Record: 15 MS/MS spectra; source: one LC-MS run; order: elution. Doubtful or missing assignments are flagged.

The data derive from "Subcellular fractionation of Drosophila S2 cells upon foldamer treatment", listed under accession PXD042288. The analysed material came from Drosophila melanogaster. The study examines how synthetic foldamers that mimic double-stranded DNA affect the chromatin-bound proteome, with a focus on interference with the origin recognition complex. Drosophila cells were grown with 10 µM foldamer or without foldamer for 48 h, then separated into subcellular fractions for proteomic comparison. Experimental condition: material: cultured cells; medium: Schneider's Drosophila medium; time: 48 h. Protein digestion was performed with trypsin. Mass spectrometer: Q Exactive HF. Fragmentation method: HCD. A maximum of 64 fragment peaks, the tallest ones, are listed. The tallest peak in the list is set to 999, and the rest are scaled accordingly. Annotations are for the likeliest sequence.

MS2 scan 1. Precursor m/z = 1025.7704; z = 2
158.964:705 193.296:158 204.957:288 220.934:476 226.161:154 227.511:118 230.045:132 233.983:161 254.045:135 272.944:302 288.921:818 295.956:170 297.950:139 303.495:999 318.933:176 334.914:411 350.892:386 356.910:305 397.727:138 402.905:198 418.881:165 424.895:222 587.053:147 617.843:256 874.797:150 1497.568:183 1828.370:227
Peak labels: -
Sequence: unknown

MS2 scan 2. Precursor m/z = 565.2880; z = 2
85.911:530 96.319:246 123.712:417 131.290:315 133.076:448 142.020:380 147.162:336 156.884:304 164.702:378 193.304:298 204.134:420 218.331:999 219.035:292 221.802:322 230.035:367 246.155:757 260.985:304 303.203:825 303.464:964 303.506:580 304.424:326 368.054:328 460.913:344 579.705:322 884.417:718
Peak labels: -
Sequence: unidentified

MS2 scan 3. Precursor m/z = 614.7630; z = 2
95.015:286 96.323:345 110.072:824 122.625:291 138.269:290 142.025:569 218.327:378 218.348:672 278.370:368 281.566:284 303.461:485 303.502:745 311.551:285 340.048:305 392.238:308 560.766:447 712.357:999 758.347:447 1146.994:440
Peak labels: -
Sequence: no peptide assigned

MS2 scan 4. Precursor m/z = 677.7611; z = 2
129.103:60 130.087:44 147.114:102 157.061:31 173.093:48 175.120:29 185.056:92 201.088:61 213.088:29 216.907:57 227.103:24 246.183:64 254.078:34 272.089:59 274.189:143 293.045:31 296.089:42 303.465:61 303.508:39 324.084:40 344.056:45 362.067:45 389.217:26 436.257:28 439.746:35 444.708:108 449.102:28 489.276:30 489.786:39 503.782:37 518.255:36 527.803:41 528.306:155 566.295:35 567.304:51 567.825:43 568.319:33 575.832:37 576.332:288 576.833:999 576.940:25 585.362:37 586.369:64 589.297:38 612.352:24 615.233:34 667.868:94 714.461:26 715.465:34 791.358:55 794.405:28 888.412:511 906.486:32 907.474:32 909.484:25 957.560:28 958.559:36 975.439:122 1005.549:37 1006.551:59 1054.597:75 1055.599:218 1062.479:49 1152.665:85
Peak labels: -
Sequence: no peptide assigned

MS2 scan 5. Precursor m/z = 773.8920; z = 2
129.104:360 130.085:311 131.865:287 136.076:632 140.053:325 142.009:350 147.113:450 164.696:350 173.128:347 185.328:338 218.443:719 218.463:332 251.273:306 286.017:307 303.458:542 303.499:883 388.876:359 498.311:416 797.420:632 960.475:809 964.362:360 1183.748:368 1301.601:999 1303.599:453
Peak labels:
147.113,y1+ +K
498.311,b4+
797.420,b7+ +SPD
960.475,b8+ +Y
1301.601,b11+ +PED
129.104,y1-H2O+
130.085,y1-NH3+
136.076,imm Y
Sequence: RLLDSPDYPEDVK
Chance of being right: 90%
Precursor error: +1.3 ppm

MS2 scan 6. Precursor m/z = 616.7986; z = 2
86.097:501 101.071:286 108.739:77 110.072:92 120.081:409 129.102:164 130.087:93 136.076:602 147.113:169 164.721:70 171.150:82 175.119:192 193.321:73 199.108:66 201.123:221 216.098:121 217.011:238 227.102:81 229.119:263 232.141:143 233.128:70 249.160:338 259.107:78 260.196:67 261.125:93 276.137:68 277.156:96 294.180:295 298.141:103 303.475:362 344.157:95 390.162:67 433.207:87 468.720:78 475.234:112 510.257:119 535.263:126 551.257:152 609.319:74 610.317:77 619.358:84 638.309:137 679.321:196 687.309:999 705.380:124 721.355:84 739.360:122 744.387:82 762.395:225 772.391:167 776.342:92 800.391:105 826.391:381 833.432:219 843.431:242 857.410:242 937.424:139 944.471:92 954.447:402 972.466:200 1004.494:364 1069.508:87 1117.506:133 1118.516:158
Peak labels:
147.113,y1+ +K
294.180,y2+ +F
510.257,y4+ +TD
609.319,y5+ +V
772.391,y6+ +Y
843.431,y7+ +A
972.466,y8+ +E
1069.508,y9+ +P
535.263,y9++
261.125,b2+ +YP
390.162,b3+ +E
129.102,y1-H2O+
130.087,y1-NH3+
277.156,y2-NH3+
826.391,y7-NH3+
954.447,y8-H2O+
233.128,a2+
298.141,internal PEA
120.081,imm F
136.076,imm Y
Sequence: YPEAYVTDFK
Chance of being right: 98%
Precursor error: +5.3 ppm

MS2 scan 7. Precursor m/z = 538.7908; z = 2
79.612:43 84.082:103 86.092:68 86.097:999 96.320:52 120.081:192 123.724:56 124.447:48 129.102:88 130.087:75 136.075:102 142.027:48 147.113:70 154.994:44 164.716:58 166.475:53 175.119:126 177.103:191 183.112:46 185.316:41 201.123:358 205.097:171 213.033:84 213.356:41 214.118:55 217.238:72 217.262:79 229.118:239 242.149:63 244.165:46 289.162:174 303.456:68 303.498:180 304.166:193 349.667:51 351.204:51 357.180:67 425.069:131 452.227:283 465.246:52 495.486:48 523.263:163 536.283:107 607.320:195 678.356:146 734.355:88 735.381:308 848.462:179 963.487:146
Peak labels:
147.113,y1+ +K
351.204,y3+ +FG
465.246,y4+ +N
536.283,y5+ +A
607.320,y6+ +A
304.166,y6++
678.356,y7+ +A
735.381,y8+ +G
848.462,y9+ +L
963.487,y10+ +D
229.118,b2+ +ID
129.102,y1-H2O+
130.087,y1-NH3+
201.123,a2+
177.103,internal FG-CO
205.097,internal FG
214.118,internal AAA
242.149,internal LGA
357.180,internal DLGA
84.082,imm K-NH3
86.097,imm L/I
120.081,imm F
Sequence: IDLGAAANFGK
Chance of being right: 90%
Precursor error: +0.8 ppm

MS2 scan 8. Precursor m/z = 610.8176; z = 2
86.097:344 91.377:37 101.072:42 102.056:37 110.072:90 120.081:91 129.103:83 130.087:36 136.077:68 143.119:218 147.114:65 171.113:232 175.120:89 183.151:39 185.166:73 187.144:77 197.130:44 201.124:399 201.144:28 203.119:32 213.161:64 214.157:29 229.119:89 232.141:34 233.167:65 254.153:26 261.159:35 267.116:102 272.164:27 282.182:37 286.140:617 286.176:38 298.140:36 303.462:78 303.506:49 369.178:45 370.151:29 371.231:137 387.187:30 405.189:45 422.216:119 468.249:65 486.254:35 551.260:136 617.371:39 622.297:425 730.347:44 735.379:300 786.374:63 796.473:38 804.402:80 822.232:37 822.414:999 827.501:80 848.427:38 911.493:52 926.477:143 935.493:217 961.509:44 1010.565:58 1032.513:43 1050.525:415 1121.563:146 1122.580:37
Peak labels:
175.120,y1+ +R
822.414,y7+
935.493,y8+ +L
468.249,y8++
1121.563,y10+ +EG
229.119,b2+ +VE
286.140,b3+ +G
804.402,y7-H2O+
201.124,a2+
143.119,internal GL-CO
171.113,internal GL
233.167,internal LF-CO
261.159,internal LF
86.097,imm L/I
102.056,imm E
120.081,imm F
Sequence: VEGLLFSNADR
Chance of being right: 30%

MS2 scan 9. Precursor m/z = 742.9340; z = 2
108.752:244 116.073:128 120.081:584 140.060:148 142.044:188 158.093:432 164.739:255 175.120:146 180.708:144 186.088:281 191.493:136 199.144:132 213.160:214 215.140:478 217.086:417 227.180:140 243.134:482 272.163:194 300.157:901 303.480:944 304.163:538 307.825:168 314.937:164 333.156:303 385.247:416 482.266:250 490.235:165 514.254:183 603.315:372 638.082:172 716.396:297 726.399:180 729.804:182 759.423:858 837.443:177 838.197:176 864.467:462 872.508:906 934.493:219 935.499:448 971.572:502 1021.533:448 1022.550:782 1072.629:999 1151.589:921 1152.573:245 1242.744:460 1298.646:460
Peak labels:
759.423,y7+
872.508,y8+ +L
971.572,y9+ +V
1072.629,y10+ +T
1242.744,y12+ +GI
243.134,b2+ +IE
300.157,b3+ +G
215.140,a2+
272.163,a3+
Sequence: IEGITVLGEDVIVK
Chance of being right: 90%
Precursor error: +2.5 ppm

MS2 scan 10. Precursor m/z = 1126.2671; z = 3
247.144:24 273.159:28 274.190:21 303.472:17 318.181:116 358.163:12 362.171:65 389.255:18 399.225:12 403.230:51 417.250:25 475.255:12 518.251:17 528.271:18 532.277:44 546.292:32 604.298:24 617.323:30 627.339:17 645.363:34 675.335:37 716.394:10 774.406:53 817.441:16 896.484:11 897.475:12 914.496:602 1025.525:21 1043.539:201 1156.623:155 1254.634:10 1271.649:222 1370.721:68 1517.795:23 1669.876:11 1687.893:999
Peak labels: -
Sequence: not identified

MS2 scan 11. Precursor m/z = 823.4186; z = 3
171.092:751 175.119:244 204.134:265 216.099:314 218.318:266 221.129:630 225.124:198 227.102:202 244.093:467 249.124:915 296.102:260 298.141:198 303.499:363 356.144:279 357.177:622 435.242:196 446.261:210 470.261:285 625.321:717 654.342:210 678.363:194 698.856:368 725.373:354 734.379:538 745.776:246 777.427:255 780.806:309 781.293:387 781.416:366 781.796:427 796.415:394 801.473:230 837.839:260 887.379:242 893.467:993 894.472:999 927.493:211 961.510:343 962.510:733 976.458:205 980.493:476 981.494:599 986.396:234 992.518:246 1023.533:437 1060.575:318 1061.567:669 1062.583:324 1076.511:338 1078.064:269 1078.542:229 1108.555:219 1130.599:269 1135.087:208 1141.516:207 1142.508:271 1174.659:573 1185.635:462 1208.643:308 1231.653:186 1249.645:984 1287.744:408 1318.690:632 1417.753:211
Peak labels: -
Sequence: none found
Seems to contain ions of: NEILLVNIGSLSTGGR [z=2] - y1+ 175.119, b2+ 244.093, b3+ 357.177, b4+ 470.261, y8+ 734.379, y10+ 961.510, y11+ 1060.575

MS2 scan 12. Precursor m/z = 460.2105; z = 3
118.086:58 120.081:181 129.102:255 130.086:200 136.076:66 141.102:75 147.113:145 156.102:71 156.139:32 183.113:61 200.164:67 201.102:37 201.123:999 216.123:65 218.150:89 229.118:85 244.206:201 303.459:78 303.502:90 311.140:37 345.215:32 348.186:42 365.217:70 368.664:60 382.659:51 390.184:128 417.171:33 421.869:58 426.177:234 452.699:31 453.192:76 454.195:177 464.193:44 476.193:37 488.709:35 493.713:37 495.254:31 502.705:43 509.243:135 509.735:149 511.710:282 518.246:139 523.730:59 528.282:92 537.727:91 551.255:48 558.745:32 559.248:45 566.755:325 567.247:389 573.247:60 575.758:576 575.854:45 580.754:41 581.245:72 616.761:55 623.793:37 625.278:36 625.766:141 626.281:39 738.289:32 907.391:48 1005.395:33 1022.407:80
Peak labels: -
Sequence: no reliable match

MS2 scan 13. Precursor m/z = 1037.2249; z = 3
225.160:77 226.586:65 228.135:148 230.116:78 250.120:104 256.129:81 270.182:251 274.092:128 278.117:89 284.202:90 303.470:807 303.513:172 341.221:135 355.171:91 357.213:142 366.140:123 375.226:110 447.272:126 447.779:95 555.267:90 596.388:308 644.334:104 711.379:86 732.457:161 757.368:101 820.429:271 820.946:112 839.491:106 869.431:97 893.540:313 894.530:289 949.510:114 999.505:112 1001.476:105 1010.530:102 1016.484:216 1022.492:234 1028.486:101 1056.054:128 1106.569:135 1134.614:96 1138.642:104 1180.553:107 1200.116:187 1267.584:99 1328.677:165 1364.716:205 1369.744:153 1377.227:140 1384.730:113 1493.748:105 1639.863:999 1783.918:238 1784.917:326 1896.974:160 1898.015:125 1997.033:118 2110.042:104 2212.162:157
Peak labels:
375.226,y3+ +VEK
839.491,y7+
1138.642,y10+ +AEV
1639.863,y15+
820.429,y15++
1997.033,y18+ +DEL
1328.677,y25++
270.182,b3+ +VGI
357.213,y3-H2O+
230.116,internal AGT
Sequence: VGILAGTTTSVLDELPDSTTAEVLTHIVEK
Chance of being right: 60%

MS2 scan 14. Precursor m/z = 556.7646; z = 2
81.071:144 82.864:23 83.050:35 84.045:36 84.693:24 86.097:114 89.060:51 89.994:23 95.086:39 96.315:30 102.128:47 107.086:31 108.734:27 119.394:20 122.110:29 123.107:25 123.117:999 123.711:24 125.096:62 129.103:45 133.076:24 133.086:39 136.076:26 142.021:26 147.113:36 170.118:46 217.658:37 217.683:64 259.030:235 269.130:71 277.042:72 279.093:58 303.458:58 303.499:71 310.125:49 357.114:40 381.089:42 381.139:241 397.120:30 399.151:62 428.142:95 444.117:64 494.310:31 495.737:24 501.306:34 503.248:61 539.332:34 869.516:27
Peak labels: -
Sequence: none found

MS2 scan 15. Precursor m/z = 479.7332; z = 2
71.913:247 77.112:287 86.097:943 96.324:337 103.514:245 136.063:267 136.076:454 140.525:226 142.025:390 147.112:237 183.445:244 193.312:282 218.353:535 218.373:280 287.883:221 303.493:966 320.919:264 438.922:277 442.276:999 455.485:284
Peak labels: -
Sequence: unidentified